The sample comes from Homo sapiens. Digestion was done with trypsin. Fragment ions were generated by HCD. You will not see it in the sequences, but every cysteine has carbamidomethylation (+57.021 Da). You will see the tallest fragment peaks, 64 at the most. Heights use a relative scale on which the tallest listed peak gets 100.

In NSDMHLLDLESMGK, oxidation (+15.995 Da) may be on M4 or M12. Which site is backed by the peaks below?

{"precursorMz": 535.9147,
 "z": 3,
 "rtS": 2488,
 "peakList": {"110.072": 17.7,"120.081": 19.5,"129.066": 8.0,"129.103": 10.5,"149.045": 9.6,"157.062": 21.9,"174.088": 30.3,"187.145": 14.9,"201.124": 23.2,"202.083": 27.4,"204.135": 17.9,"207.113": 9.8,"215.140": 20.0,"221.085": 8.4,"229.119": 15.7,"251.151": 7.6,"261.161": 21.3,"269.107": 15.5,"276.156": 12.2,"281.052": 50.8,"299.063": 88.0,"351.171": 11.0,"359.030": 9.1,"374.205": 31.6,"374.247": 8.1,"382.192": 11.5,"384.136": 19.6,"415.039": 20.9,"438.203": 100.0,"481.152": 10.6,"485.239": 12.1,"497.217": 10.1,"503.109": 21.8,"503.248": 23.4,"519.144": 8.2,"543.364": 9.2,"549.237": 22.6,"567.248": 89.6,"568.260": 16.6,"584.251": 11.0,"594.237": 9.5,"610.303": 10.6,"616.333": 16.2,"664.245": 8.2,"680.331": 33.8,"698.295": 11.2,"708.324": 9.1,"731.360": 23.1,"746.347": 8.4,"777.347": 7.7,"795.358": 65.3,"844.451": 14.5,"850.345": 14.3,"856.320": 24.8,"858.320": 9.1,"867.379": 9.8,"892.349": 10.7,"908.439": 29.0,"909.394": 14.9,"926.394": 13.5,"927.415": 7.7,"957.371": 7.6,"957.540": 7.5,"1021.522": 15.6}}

The ions y4 at 438.203, y5 at 567.248 and y7 at 795.358 fit M12 and not M4. site: M12 | peptide: NSDMHLLDLESM[Oxidation]GK.

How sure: very high
Peak identities:
  204.135 y2
  351.171 y3
  438.203 y4
  567.248 y5
  680.331 y6
  795.358 y7
  908.439 y8
  1021.522 y9
  746.347 y13^2
  202.083 b2
  698.295 b6
  129.103 y1-H2O
  374.205 y4-CH4SO
  503.248 y5-CH4SO
  549.237 y5-H2O
  616.333 y6-CH4SO
  731.360 y7-CH4SO
  777.347 y7-H2O
  174.088 a2
  201.124 LD-CO internal
  229.119 LD internal
  251.151 HL internal
  269.107 MH internal
  382.192 MHL internal
  384.136 DMH internal
  497.217 DMHL internal
  110.072 imm H